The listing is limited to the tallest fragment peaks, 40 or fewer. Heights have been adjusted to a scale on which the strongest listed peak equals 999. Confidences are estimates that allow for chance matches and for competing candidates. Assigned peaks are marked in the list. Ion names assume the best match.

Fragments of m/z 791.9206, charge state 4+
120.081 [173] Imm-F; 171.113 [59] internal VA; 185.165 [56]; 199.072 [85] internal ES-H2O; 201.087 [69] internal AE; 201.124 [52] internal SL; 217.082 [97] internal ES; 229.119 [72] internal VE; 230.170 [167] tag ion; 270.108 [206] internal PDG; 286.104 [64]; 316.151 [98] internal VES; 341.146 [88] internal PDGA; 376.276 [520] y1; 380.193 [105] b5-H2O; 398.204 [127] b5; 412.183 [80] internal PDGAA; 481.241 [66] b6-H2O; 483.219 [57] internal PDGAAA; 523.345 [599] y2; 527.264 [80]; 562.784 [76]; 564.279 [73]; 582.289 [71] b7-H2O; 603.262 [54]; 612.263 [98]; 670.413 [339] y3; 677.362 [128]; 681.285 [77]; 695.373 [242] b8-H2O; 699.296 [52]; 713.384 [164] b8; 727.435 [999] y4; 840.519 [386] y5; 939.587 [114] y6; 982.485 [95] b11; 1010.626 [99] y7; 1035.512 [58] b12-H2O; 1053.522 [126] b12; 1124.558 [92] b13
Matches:
- TGPAATTLPDGAAAESLVESSEVAVIGFFK(tmt) - probable
Elemental formula: C139[13C]4H227N32[15N]O47; Calculated monoisotopic mass: 3163.6492 Da; Error: +1.3 ppm; Explained intensity: 88%; Backbone bonds with an ion: 12 of 29; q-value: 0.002; Protein match: Protein disulfide-isomerase (P4HB, P07237); Location: 133-162; Protein's organism: Homo sapiens; Stretches of unproven order: T1-A5, T6-L8, P9-G11, A14-V23

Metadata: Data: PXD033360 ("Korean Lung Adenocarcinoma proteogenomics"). Taxonomy: Homo sapiens. The sample: material: lung tissue; clinical group: never-smoker lung adenocarcinoma without EGFR or ALK alteration; extract: tryptic peptides, high-pH reversed-phase fraction, global proteome; fraction: 9. Protein cleavage by trypsin. The peptide ions were fragmented by HCD; the mass spectrometer was Q Exactive.